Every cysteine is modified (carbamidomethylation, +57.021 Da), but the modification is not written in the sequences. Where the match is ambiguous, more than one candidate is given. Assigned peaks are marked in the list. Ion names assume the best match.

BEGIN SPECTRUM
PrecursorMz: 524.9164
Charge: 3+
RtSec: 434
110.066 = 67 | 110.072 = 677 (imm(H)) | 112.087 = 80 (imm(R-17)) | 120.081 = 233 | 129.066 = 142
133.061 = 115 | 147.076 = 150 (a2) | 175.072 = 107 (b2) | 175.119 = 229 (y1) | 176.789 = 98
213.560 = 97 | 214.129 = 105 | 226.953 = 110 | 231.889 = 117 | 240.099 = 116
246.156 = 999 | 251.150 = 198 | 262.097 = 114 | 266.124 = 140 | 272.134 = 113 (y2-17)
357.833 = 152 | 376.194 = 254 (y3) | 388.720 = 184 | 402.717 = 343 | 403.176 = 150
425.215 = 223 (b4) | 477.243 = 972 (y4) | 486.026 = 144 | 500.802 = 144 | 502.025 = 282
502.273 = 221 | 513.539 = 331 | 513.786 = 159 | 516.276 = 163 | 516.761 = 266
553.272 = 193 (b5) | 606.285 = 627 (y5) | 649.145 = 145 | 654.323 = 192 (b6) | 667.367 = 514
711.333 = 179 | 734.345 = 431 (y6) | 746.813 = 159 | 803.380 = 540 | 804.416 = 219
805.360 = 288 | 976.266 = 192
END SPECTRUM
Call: SSLHQTGQQETSNR (0.99)
Calculated mass: 1571.7288 Da
Backbone bonds with an ion: 9 of 13
Observed mass: 1571.727 Da
Stretches of unproven order: L3-H4, G7-Q8, S12-N13

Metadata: Proteins were cut into peptides with trypsin. The spectra were recorded with HCD fragmentation.